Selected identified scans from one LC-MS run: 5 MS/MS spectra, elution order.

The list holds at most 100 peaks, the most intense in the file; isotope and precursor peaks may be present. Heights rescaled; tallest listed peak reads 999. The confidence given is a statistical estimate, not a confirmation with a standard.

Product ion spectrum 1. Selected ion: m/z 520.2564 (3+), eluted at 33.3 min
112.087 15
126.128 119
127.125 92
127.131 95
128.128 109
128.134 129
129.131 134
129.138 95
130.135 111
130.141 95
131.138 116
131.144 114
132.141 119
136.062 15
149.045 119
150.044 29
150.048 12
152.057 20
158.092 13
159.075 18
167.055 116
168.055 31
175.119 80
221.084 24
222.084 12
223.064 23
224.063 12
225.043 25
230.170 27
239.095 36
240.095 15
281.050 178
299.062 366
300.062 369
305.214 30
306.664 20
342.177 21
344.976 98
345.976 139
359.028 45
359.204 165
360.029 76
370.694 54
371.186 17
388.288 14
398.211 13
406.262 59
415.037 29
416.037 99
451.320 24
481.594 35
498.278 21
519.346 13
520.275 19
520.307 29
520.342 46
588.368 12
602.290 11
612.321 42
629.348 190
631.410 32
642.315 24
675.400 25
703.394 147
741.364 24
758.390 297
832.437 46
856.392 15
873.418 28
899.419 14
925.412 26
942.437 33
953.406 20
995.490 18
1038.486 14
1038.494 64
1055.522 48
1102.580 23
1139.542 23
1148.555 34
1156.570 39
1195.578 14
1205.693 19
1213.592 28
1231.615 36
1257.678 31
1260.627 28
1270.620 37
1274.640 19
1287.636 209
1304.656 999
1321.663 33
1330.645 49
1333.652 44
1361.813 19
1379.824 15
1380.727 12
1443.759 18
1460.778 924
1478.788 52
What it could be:
* (+304.21)-TLS(+79.97)DENRPSR (99%)
Mass error: +0.1 ppm
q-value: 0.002
Source protein: PHD and RING finger domain-containing protein 1 (Phrf1, A6H619)
Residues: 620-629
What each peak is:
758.39 → y6
629.35 → y5
359.20 → y3
703.39 → b4-H3PO4
129.13 → reporter ion
128.13 → reporter ion
126.13 → reporter ion
132.14 → reporter ion
131.14 → reporter ion
131.14 → reporter ion
130.14 → reporter ion
128.13 → reporter ion
129.14 → reporter ion
130.14 → reporter ion
127.13 → reporter ion
127.13 → reporter ion
175.12 → y1
406.26 → b1
370.69 → y6-H2O++
1055.52 → y9-H3PO4
832.44 → b5-H3PO4
612.32 → y5-NH3
942.44 → y8-H3PO4
305.21 → cleaved tag
873.42 → y7
741.36 → y6-NH3
1102.58 → b7-H3PO4
342.18 → y3-NH3
498.28 → y4-NH3
306.66 → y5-NH3++
371.19 → y6-NH3++
856.39 → y7-NH3
112.09 → imm(R-NH3)
158.09 → y1-NH3
588.37 → b3-H3PO4

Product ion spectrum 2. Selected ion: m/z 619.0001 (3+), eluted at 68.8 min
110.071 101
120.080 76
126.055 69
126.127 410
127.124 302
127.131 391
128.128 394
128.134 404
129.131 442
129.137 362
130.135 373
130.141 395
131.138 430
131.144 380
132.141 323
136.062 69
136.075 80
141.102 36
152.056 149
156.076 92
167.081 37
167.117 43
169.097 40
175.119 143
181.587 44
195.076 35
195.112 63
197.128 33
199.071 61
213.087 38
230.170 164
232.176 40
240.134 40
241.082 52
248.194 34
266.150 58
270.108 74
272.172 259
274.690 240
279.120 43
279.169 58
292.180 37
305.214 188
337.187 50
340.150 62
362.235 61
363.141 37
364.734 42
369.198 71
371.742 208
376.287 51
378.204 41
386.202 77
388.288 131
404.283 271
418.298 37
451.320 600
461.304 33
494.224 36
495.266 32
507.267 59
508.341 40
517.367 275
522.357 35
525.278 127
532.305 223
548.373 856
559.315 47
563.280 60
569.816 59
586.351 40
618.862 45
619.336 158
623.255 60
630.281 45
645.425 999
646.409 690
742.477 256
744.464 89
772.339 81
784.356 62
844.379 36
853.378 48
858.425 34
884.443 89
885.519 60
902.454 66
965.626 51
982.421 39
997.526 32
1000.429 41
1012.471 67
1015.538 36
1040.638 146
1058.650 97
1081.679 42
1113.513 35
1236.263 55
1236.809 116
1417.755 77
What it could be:
* (+304.21)-GTS(+79.97)PGSELPPPK(+304.21) (99%)
Mass error: -0.0 ppm
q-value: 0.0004
Source protein: Protein PRRC2A (Prrc2a, Q7TSC1)
Residues: 376-387
What each peak is:
645.43 → y3
548.37 → y2
451.32 → y1
129.13 → reporter ion
131.14 → reporter ion
126.13 → reporter ion
128.13 → reporter ion
130.14 → reporter ion
128.13 → reporter ion
127.13 → reporter ion
131.14 → reporter ion
130.14 → reporter ion
129.14 → reporter ion
132.14 → reporter ion
127.12 → reporter ion
742.48 → y4
274.69 → y2++
532.31 → b3-H3PO4
371.74 → y4++
305.21 → cleaved tag
902.45 → b7-H3PO4
784.36 → b5
362.24 → b1
853.38 → b6-H2O
630.28 → b3
1000.43 → b7
982.42 → b7-H2O
1015.54 → b8-H3PO4
1113.51 → b8

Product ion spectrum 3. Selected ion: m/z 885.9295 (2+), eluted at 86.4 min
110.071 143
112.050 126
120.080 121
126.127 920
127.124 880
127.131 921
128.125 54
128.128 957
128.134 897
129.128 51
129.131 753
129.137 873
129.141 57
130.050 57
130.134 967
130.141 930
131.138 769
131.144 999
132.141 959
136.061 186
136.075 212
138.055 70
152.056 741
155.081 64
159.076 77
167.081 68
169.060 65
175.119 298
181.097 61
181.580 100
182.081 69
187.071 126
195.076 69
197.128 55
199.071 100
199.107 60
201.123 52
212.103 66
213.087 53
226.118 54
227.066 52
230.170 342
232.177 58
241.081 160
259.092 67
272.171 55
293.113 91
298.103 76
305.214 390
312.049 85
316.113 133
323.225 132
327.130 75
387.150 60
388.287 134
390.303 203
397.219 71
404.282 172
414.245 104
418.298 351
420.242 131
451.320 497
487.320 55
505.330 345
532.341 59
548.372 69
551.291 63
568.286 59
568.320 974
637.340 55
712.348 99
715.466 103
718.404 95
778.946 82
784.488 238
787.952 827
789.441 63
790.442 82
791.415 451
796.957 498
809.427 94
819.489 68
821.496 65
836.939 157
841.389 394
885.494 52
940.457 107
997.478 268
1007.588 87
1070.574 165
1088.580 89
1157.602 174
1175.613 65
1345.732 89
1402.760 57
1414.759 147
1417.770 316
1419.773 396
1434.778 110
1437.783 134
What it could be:
* (+304.21)-LSPLS(+79.97)PGS(+79.97)PGPAAR (99%)
Mass error: +0.3 ppm
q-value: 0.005
Source protein: Zinc finger protein AEBP2 (Aebp2, Q9Z248)
Residues: 17-30
What each peak is:
131.14 → reporter ion
568.32 → y6
130.13 → reporter ion
132.14 → reporter ion
128.13 → reporter ion
130.14 → reporter ion
127.13 → reporter ion
126.13 → reporter ion
128.13 → reporter ion
127.12 → reporter ion
129.14 → reporter ion
131.14 → reporter ion
129.13 → reporter ion
791.42 → y9-H3PO4
305.21 → cleaved tag
418.30 → b1
505.33 → b2
175.12 → y1
784.49 → b5-H3PO4
390.30 → a1
836.94 → prec-H3PO4++
414.25 → y4
715.47 → b4
397.22 → y4-NH3
551.29 → y6-NH3
129.14 → reporter ion
487.32 → b2-H2O
637.34 → y7-H3PO4
226.12 → internal-GPA
128.13 → reporter ion
129.13 → reporter ion

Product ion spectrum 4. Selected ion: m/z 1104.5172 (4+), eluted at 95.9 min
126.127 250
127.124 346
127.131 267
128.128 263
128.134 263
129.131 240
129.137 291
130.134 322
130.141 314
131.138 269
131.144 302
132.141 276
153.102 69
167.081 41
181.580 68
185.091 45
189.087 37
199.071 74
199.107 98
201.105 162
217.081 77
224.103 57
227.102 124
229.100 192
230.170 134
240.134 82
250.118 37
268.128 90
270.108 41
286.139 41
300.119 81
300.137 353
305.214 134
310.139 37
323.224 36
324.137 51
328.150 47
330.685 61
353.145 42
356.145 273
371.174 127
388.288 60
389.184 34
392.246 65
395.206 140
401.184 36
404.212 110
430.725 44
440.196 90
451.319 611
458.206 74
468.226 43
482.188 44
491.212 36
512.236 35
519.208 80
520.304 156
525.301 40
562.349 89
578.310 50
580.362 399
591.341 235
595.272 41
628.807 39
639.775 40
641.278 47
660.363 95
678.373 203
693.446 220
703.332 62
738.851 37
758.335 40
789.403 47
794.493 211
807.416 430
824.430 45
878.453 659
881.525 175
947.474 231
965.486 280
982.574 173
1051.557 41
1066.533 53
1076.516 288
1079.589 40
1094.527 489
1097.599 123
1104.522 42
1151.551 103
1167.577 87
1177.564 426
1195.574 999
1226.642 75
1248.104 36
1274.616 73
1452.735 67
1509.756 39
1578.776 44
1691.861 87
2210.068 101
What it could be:
* (+304.21)-SQASEASETPMAASVAPSTPEEYLS(+79.97)GPEEDTSTLEK(+304.21) (90%)
Mass error: -0.8 ppm
Source protein: Melanoma-associated antigen H1 (Mageh1, Q9NWG9)
Residues: 25-60
What each peak is:
1195.57 → b9
878.45 → b6
451.32 → y1
1094.53 → b8
807.42 → b5
1177.56 → b9-H2O
580.36 → y2
300.14 → internal-PMA
127.12 → reporter ion
130.13 → reporter ion
130.14 → reporter ion
131.14 → reporter ion
129.14 → reporter ion
1076.52 → b8-H2O
965.49 → b7
132.14 → reporter ion
356.15 → internal-PEE
131.14 → reporter ion
127.13 → reporter ion
128.13 → reporter ion
128.13 → reporter ion
126.13 → reporter ion
129.13 → reporter ion
591.34 → b3
947.47 → b7-H2O
693.45 → y3
794.49 → y4
678.37 → b4
229.10 → internal-PM
881.53 → y5
982.57 → y6
201.11 → internal-PM-CO
520.30 → b2
305.21 → cleaved tag
371.17 → internal-PMAA
227.10 → internal-PE
1097.60 → y7
2210.07 → y17-H3PO4
199.11 → internal-TP
660.36 → b4-H2O
268.13 → internal-PST-H2O
562.35 → y2-H2O
1167.58 → a9
1691.86 → y13-H3PO4
519.21 → internal-PEEY
217.08 → internal-SE
1226.64 → y8
458.21 → internal-PMAAS
199.07 → internal-SE-H2O
1274.62 → b10-H2O
1452.74 → y10
392.25 → b1
1066.53 → a8
328.15 → internal-ETP
789.40 → b5-H2O
641.28 → internal-PSTPEE
185.09 → internal-PS
1578.78 → y12-H3PO4
1104.52 → prec++++
286.14 → internal-PST
167.08 → internal-PS-H2O
1079.59 → y7-H2O
1509.76 → y11
189.09 → internal-ST
310.14 → internal-ETP-H2O
1248.10 → y20-H3PO4++
401.18 → internal-TPMA
512.24 → internal-PSTPE

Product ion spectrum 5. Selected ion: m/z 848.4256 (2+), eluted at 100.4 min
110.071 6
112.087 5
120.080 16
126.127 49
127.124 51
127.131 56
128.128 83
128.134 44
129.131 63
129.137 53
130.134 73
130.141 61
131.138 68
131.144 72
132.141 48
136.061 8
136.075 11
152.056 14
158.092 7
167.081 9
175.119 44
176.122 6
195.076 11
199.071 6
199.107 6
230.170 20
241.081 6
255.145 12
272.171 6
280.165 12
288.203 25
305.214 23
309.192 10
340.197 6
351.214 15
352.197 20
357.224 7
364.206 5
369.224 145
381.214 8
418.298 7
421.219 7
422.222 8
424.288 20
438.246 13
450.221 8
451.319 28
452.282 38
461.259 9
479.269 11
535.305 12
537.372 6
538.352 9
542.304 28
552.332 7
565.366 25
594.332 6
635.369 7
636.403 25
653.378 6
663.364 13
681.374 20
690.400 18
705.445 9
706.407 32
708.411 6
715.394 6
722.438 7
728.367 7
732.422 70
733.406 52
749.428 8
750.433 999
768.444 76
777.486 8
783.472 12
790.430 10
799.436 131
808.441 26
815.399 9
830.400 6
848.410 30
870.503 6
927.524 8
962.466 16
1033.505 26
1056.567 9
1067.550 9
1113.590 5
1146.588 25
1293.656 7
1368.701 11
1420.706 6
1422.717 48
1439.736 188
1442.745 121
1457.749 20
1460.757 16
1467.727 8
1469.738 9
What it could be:
* (+304.21)-FIAFSGEGQS(+79.97)LR (85%)
* (+304.21)-FIAFS(+79.97)GEGQSLR (15%)
Localization is not certain.
Mass error: +0.7 ppm
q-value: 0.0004
Source protein: Ubiquitin recognition factor in ER-associated degradation protein 1 (Ufd1, P70362)
Residues: 290-301
What each peak is for the first candidate:
799.44 → prec-H3PO4++
128.13 → reporter ion
130.13 → reporter ion
131.14 → reporter ion
131.14 → reporter ion
129.13 → reporter ion
130.14 → reporter ion
127.13 → reporter ion
129.14 → reporter ion
127.12 → reporter ion
126.13 → reporter ion
132.14 → reporter ion
175.12 → y1
128.13 → reporter ion
452.28 → b1
542.30 → y5-H3PO4
1033.51 → y10-H3PO4
1146.59 → y11-H3PO4
565.37 → b2
636.40 → b3
288.20 → y2
305.21 → cleaved tag
424.29 → a1
962.47 → y9-H3PO4
120.08 → imm(F)
783.47 → b4
815.40 → y8-H3PO4
1056.57 → b7
927.52 → b6
357.22 → y3-H3PO4
158.09 → y1-NH3
728.37 → y7-H3PO4
870.50 → b5
537.37 → a2
176.12 → y1 M+1
1113.59 → b8
112.09 → imm(R-NH3)

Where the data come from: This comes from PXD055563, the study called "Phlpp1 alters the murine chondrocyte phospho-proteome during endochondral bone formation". Organism of origin: Mus musculus. Conditions of this sample: material: chondrocytes; extract: phosphopeptide enriched (Fe-NTA); fraction: 07. Enzyme used for proteolysis: trypsin. MS/MS acquired on Orbitrap Fusion Lumos.